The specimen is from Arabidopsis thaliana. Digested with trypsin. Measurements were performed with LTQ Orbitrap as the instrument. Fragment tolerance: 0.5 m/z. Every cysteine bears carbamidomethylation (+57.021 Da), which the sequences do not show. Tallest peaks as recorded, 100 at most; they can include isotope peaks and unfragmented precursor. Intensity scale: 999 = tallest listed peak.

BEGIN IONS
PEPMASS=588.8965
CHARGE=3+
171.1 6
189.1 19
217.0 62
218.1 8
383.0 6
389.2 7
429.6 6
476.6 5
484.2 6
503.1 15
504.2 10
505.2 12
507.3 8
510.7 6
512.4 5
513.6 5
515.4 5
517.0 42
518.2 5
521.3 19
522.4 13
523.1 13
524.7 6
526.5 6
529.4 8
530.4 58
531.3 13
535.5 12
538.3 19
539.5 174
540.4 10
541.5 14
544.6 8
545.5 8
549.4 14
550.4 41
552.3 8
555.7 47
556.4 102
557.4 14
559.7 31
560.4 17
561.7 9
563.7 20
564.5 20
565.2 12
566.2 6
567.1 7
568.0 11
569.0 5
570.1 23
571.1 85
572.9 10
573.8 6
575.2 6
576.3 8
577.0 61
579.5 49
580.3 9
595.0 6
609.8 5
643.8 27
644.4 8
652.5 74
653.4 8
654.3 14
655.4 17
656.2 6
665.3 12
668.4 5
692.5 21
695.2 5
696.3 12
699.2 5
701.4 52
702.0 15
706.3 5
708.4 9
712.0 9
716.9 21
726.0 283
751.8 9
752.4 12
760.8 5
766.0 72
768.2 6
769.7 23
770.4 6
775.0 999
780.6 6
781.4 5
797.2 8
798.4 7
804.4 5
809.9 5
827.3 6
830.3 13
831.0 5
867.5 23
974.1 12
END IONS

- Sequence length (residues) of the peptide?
  16 residues long.

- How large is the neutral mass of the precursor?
  1763.668 Da, which is the difference m/z − 1.00728 multiplied by 3.

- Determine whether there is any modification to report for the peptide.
  Yes, it bears phosphorylation on S5.

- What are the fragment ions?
  217.0 is b2+; 517.0 is y14+++; 530.4 is b10-H3PO4++; 556.4 is precursor-H3PO4+++; 579.5 is b10++; 643.8 is y12++; 652.5 is y13-H3PO4++; 701.4 is y13++; 726.0 is y14-H3PO4++; 766.0 is y14-H2O++; 775.0 is y14++; 867.5 is y9+

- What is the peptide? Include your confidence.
  1. SEFDS[+79.9663]DHDSGSGFGLK	high, 95%

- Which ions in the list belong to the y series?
  y9, y12, y13 and y14.

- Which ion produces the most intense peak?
  m/z 775.0 is due to y14++, that is, the last 14 residues (FDSDHDSGSGFGLK), charge 2+.